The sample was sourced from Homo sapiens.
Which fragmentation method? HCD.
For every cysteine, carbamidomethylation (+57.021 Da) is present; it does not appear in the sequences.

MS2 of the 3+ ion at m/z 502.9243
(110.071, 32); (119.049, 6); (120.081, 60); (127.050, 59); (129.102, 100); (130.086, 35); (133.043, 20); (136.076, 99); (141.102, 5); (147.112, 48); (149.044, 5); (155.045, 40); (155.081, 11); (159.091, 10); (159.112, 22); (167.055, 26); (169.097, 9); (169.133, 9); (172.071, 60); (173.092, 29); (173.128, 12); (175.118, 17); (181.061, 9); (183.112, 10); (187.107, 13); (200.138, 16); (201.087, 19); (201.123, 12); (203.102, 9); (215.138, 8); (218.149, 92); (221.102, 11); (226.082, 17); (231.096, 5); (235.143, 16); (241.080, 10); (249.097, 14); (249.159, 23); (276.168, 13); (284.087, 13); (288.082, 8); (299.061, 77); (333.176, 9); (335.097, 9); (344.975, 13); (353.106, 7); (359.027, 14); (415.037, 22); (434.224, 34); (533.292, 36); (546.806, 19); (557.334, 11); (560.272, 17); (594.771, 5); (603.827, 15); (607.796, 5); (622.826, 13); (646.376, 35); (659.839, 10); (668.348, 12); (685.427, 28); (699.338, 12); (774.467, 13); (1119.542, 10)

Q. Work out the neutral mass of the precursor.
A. Neutral mass: 1505.751 Da; formula: (m/z − 1.00728) × 3.

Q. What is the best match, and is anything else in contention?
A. GNENGNFKIVTDAK - very strong, 99%

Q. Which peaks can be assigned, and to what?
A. 147.112 = y1, 218.149 = y2, 333.176 = y3, 434.224 = y4, 533.292 = y5, 646.376 = y6, 774.467 = y7, 546.806 = y10++, 603.827 = y11++, 668.348 = y12++, 172.071 = b2, 129.102 = y1-H2O, 130.086 = y1-NH3, 200.138 = y2-H2O, 201.123 = y2-NH3, 659.839 = y12-NH3++, 155.045 = b2-NH3, 284.087 = b3-NH3, 120.081 = imm F

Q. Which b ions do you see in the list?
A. b2.

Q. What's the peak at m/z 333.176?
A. m/z 333.176 is y3: the last 3 residues (DAK), charge 1+.